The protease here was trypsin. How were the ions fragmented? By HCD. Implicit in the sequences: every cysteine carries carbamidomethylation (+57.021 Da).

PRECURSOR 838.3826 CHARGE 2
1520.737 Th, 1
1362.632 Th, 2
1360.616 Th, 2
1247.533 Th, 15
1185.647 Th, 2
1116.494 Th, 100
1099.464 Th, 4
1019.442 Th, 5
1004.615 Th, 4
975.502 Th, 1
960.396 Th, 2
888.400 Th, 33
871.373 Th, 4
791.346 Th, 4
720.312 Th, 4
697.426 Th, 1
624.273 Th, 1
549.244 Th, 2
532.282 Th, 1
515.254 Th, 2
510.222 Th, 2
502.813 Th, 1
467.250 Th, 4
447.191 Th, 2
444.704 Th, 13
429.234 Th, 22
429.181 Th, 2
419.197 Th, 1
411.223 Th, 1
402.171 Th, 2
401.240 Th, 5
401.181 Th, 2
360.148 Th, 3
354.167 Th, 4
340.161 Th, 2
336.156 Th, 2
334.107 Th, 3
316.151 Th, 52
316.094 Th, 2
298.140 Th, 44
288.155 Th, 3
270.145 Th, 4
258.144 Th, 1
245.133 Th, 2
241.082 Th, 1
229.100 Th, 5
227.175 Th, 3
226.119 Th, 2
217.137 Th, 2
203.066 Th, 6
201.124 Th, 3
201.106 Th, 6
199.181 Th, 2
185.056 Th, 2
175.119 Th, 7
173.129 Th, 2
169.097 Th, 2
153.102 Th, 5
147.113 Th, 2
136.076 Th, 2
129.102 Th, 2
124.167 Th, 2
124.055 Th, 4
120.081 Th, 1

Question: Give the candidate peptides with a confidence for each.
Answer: DSLLMPMPAGNMNER
Assignment confidence: 0.99

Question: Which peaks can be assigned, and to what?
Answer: {"175.12": "y1", "549.24": "y4", "720.31": "y6", "791.35": "y7", "888.40": "y8", "444.70": "y8++", "1019.44": "y9", "510.22": "y9++", "1116.49": "y10", "1247.53": "y11", "624.27": "y11++", "1360.62": "y12", "203.07": "b2", "316.15": "b3", "429.23": "b4", "401.18": "y3-NH3", "871.37": "y8-NH3", "1099.46": "y10-NH3", "185.06": "b2-H2O", "298.14": "b3-H2O", "411.22": "b4-H2O", "288.16": "a3", "401.24": "a4", "169.10": "int. PA", "173.13": "int. SL-CO", "199.18": "int. LL-CO", "201.11": "int. MP-CO", "201.12": "int. SL", "217.14": "int. LM-CO", "226.12": "int. PAG", "227.18": "int. LL", "229.10": "int. MP", "245.13": "int. LM", "340.16": "int. PAGN"}

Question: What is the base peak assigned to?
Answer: mz=1116.494; ion=y10; description=the last 10 residues (PMPAGNMNER), charge 1+

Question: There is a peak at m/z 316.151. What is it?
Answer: The annotation at m/z 316.151 is b3, which stands for the first 3 residues (DSL), charge 1+.